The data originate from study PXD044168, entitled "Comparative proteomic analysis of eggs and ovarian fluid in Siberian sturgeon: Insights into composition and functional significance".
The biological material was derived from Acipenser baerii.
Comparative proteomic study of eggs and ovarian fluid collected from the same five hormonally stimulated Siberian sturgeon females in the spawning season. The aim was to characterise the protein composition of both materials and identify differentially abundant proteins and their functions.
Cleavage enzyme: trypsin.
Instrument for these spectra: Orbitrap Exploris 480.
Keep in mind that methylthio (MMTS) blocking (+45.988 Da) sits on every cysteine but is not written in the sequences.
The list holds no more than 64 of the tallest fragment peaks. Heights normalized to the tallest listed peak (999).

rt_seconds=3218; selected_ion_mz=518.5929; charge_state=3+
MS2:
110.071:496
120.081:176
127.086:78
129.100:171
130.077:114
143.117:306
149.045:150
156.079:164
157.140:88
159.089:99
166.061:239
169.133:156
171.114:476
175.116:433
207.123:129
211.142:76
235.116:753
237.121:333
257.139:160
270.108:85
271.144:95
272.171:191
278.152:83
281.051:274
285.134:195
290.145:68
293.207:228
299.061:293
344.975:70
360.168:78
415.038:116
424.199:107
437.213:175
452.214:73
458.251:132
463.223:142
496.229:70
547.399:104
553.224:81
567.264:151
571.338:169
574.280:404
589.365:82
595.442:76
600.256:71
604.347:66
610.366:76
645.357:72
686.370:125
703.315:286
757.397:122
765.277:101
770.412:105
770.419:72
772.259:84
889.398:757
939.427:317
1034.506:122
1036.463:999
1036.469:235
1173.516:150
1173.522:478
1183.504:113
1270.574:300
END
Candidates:
  VALPHFWEHFDR | very strong
Modified residues: none | Molecular formula: C75H100N20O17 | Monoisotopic mass: 1552.7575 Da | Mass error: -0.4 ppm | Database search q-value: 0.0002
Fragment ions:
| m/z | ion |
|---|---|
| 110.071 | immonium H |
| 120.081 | immonium F |
| 143.117 | a2 |
| 159.089 | immonium W |
| 171.114 | b2 |
| 175.116 | y1 |
| 211.142 | internal-LP |
| 257.139 | internal-HF-CO |
| 285.134 | internal-HF |
| 290.145 | y2 |
| 424.199 | y9+++ |
| 437.213 | y3 |
| 574.280 | y4 |
| 600.256 | internal-HFWE |
| 703.315 | y5 |
| 889.398 | y6 |
| 1036.463 | y7 |
| 1173.522 | y8 |
| 1270.574 | y9 |